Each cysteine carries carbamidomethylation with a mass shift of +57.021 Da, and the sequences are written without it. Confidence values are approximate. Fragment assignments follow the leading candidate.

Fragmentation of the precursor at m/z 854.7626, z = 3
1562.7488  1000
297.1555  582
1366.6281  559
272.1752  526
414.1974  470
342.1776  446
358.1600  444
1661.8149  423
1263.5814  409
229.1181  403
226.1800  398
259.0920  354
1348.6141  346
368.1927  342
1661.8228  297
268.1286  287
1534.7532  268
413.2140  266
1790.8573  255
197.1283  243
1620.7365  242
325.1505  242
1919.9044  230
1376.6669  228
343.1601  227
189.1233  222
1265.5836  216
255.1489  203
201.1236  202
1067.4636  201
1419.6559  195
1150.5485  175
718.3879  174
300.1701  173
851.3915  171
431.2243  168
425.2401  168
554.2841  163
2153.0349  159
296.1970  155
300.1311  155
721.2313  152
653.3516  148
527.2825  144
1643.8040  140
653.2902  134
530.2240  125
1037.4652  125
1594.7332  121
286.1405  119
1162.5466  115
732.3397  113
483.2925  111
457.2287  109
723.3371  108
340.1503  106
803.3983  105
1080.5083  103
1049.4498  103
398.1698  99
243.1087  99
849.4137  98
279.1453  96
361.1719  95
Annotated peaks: {"189.1233": "y2", "431.2243": "y5", "300.1701": "b2", "530.2240": "b4", "1037.4652": "b9", "1150.5485": "b10", "1265.5836": "b11", "1366.6281": "b12", "732.3397": "b13^2", "1562.7488": "b14", "1661.8149": "b15", "1790.8573": "b16", "1919.9044": "b17", "286.1405": "y3-17", "342.1776": "y4-18", "343.1601": "y4-17", "414.1974": "y5-17", "527.2825": "y6-17", "1348.6141": "b12-18", "723.3371": "b13-18^2", "1643.8040": "b15-18", "272.1752": "a2", "1534.7532": "a14", "243.1087": "AGN internal", "296.1970": "PVV internal", "300.1311": "AGNG internal", "340.1503": "VEE-18 internal", "358.1600": "VEE internal", "425.2401": "PVVE internal", "457.2287": "VVEE internal", "554.2841": "PVVEE internal", "653.3516": "PVVEEV internal"}
Proposed peptides:
- WLDDALGEHIDTPVVEEVIAGNGL, probability 99%
Molecular formula: C114H176N28O39 | Monoisotopic mass: 2561.2649 Da | Mass error: +0.4 ppm | Matched intensity: 54% | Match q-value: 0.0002 | Protein match: PROP1-like PPR domain-containing protein (LOC112290796, A0A2K1JM95) | Residues: 700-723 | Order taken from the database: W1-L2, A5-H9, V18-I19, A20-N22, G23-L24

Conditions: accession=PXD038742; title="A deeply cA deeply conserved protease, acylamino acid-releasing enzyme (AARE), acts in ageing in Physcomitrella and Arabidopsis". The study examines the role of acylamino acid-releasing enzymes (AARE), proteases acting on oxidized proteins, in plant ageing in the moss Physcomitrella and in Arabidopsis. Proteomics here covers immunoprecipitations of Citrine-tagged PpAARE isoforms from Physcomitrella protonema to identify the tagged protein and its interaction partners, including other AARE isoforms. Conditions of this sample: organism: Physcomitrella patens. The peptides come from proteins digested with trypsin. MS instrument: Q Exactive.